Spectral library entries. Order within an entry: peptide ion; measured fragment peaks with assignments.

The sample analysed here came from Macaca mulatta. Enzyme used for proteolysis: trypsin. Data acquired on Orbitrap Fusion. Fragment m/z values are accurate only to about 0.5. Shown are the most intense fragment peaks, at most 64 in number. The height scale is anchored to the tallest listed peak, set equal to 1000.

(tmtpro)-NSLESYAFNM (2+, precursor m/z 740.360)
264.06 | 137 y2
334.31 | 80
411.12 | 110 y3
451.31 | 304
452.33 | 118
482.24 | 127 y4
490.76 | 275
499.77 | 180
535.22 | 1000
535.74 | 419
564.39 | 143
584.24 | 113
604.32 | 91
605.21 | 208
608.23 | 198
608.78 | 913
609.27 | 264
619.43 | 136 b3
622.21 | 132
623.29 | 121
645.27 | 129 y5
649.89 | 158
656.80 | 138
657.38 | 691
657.88 | 495
665.74 | 242
666.35 | 430
666.77 | 131
684.86 | 80
693.67 | 84
696.23 | 134
698.08 | 81
703.91 | 93
704.47 | 99
722.31 | 337
722.90 | 228
723.97 | 150
725.11 | 90
727.70 | 91
729.03 | 173
729.70 | 199
730.80 | 97
731.32 | 733 prec-18(2+)
731.80 | 231
732.26 | 175 y6
748.42 | 279 b4
749.42 | 82 b4 M+1
758.39 | 86
760.12 | 100
763.46 | 119
786.37 | 167
835.48 | 230 b5
856.48 | 280
857.47 | 358
866.92 | 81
998.47 | 503 b6
999.50 | 85 b6 M+1
1028.31 | 165
1029.48 | 142
1069.48 | 508 b7
1070.11 | 145
1070.54 | 82
1216.57 | 617 b8
1217.52 | 129 b8 M+1
Assignment confidence: confident, 99%